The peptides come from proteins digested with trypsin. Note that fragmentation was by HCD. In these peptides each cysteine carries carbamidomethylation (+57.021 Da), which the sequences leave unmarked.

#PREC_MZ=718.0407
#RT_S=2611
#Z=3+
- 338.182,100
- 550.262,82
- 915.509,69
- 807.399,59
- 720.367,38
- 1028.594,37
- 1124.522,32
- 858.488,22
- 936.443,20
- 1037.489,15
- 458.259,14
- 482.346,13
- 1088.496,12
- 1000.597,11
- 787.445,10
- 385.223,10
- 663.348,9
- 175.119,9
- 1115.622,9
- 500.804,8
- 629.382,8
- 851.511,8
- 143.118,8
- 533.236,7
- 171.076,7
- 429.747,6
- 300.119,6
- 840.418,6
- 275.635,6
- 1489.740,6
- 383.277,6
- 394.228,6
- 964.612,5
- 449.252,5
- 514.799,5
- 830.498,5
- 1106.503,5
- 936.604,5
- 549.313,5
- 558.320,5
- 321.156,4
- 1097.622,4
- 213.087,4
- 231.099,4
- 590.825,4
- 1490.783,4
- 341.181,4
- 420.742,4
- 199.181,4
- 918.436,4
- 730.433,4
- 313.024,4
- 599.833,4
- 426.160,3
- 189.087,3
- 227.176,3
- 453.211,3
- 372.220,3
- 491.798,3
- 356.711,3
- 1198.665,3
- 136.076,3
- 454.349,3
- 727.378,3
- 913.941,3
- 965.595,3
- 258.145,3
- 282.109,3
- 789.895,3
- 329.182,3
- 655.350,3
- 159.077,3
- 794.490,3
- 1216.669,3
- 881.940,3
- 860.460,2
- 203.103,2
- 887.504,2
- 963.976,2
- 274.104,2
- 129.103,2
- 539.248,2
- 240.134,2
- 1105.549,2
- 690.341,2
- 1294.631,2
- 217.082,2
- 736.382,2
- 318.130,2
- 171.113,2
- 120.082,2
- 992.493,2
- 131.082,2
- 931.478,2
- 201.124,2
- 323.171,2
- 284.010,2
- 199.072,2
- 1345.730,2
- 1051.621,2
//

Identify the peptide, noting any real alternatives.
RLLVM(ox)TGAGISTESGIPDYR
Chance of being right: 99%

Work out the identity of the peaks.
y2 (338.182), y4 (550.262), b9 (915.509), y7 (807.399), y6 (720.367), b10 (1028.594), y10 (1124.522), b8 (858.488), y8 (936.443), y9 (1037.489), b9++ (458.259), b4 (482.346), a10 (1000.597), b7 (787.445), b7-H2O++ (385.223), y5 (663.348), y1 (175.119), b11 (1115.622), b5 (629.382), b9-CH4SO (851.511), internal GI-CO (143.118), y4-NH3 (533.236), internal ST-H2O (171.076), b8++ (429.747), internal STE-H2O (300.119), y4++ (275.635), b3 (383.277), b7++ (394.228), b9-H2O++ (449.252), b10++ (514.799), a8 (830.498), y10-H2O (1106.503), b11-H2O++ (549.313), b11++ (558.320), y2-NH3 (321.156), b11-H2O (1097.622), internal PD (213.087), internal TE (231.099), b8-H2O++ (420.742), internal LL-CO (199.181), y8-H2O (918.436), b6 (730.433), b12-H2O++ (599.833), internal ST (189.087), internal LL (227.176), y3 (453.211), b6-H2O++ (356.711), b12-H2O (1198.665), immonium Y (136.076), a4 (454.349), internal GIS (258.145), internal AGIS (329.182), internal TG (159.077), b8-CH4SO (794.490), b12 (1216.669), internal TE-CO (203.103), internal ESG (274.104), internal GIS-H2O (240.134), y12 (1294.631), internal ES (217.082), b15-H2O++ (736.382), internal STE (318.130), internal GI (171.113), internal TG-CO (131.082), internal IS (201.124), y5-H2O++ (323.171), internal ES-H2O (199.072), b11-CH4SO (1051.621)

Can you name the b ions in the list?
b3, b4, b5, b6, b7, b8, b9, b10, b11 and b12.